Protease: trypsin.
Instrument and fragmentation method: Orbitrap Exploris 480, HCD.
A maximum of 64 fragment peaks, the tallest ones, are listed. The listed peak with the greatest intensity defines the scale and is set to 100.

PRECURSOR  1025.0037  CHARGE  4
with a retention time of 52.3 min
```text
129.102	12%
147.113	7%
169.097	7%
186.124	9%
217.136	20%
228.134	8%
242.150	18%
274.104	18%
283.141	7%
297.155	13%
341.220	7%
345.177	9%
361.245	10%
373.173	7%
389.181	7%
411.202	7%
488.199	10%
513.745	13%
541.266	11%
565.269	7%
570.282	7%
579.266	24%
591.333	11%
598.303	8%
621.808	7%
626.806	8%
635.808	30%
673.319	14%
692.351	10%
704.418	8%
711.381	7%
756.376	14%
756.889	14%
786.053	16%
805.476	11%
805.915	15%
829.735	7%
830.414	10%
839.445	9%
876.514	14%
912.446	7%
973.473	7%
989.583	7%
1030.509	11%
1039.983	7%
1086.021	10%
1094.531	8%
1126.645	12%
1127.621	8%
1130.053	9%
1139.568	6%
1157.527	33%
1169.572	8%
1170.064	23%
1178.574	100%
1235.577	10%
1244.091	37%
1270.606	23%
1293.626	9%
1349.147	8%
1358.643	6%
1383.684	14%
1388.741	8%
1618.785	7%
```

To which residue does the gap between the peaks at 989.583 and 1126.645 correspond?
For a gap of 137.062, the match is histidine (H), with residue mass 137.059.

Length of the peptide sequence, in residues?
The peptide is 39 residues long.

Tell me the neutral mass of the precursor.
4095.986 Da, from (m/z − 1.00728) × 4.

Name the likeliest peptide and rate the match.
TGDVDGKPAAGGMLLQVMPAQNAQQDDFDHLATLTETIK (prob. 0.99)

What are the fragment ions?
1178.574 is y21²⁺; 1244.091 is y22²⁺; 1157.527 is b13; 635.808 is b14²⁺; 579.266 is b13²⁺; 1170.064 is y21-NH3²⁺; 1270.606 is b14; 274.104 is b3; 242.150 is int. LQ; 786.053 is y21³⁺; 805.915 is b17²⁺; 756.376 is b16²⁺; 1383.684 is b15; 876.514 is y8; 673.319 is b7; 297.155 is int. PAQ; 513.745 is b12²⁺; 1126.645 is y10; 129.102 is y1-H2O; 1030.509 is y18²⁺; 591.333 is y5; 805.476 is y7; 692.351 is b15²⁺; 1235.577 is y22-NH3²⁺; 361.245 is y3; 488.199 is b5; 1086.021 is y19-NH3²⁺; 1293.626 is y23²⁺; 1130.053 is y20²⁺; 345.177 is a4; 186.124 is int. GK; 626.806 is b14-H2O²⁺; 1094.531 is y19²⁺; 228.134 is int. QV; 704.418 is y6; 1388.741 is y12; 1169.572 is b34³⁺; 1349.147 is y24-NH3²⁺; 169.097 is int. PA; 912.446 is b10; 147.113 is y1; 1618.785 is y14; 829.735 is y22³⁺; 341.220 is int. LQV; 373.173 is b4; 989.583 is y9; 411.202 is int. PAQN; 973.473 is y17²⁺